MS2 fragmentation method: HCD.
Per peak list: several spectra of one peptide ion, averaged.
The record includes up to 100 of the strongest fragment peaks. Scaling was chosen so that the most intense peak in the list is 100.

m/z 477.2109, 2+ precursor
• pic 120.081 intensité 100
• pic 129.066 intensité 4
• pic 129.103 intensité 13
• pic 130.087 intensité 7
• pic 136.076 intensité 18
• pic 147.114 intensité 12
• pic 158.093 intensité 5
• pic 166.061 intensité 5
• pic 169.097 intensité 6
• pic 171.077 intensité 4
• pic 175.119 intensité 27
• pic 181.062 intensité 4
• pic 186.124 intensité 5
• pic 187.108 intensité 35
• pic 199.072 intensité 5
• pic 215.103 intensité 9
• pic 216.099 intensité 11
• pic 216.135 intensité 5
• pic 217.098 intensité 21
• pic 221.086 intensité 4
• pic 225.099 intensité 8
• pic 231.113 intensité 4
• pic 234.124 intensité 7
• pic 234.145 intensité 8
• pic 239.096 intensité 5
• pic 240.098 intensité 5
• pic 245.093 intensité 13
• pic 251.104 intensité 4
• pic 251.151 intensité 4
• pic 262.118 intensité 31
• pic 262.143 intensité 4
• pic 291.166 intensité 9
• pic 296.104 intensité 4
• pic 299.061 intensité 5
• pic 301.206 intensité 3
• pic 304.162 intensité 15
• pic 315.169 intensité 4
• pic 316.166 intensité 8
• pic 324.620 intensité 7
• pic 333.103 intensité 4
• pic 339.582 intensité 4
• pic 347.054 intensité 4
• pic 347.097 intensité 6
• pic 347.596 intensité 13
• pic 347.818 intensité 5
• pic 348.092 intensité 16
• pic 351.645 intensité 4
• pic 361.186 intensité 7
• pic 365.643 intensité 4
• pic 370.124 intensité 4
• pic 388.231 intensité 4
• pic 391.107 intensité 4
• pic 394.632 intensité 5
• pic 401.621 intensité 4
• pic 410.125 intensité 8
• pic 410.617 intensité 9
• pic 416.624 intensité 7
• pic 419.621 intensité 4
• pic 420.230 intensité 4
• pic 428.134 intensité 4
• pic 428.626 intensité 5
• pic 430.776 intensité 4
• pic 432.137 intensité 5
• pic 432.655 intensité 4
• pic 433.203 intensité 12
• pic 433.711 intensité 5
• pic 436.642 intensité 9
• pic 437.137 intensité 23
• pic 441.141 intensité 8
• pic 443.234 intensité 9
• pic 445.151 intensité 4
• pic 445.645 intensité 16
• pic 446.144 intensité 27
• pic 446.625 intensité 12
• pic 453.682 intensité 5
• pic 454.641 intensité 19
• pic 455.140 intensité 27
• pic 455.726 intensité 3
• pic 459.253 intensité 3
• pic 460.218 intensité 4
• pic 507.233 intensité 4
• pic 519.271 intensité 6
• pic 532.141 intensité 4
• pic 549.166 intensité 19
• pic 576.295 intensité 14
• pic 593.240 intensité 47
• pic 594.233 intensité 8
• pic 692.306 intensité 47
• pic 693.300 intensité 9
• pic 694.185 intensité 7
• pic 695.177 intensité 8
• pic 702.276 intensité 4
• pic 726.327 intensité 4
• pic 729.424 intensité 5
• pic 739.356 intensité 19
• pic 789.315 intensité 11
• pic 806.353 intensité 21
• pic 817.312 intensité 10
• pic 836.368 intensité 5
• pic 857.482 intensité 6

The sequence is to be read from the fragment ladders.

At charge 2+, a precursor m/z of 477.2109 gives a neutral mass of 952.407 Da.

We read the y series from the C-terminus, starting from water plus a proton (19.018):
y1 175.119: +156.101 = R
y2 304.162: +129.043 = E
y3 433.203: +129.041 = E
y(n) 593.240: +160.037 = maybe C + G; order not shown
y(n) 692.306: +99.066 = V
y(n) 806.353: +114.047 = N
Subtracting the last y ion from MH+: 147.06 = F

b series, reading in from the N-terminus, initial value a proton (1.007):
b2 262.118: +261.111 = maybe F + N; order not shown
b3 361.186: +99.068 = V

Sequence with mass gaps: FNV<160.037>EER.

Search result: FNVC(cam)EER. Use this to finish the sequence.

C(cam) weighs 160.031, for the gap of 160.037.
Total: 952.407 Da calculated, 952.407 Da from the precursor.

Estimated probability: 0.99
Fragment assignments: 120.081 [imm F]; 158.093 [y1-NH3]; 175.119 [y1]; 234.124 [a2]; 245.093 [b2-NH3]; 262.118 [b2]; 304.162 [y2]; 361.186 [b3]; 433.203 [y3]; 593.240 [y4]; 692.306 [y5]; 693.300 [y5 13C]; 789.315 [y6-NH3]; 806.353 [y6]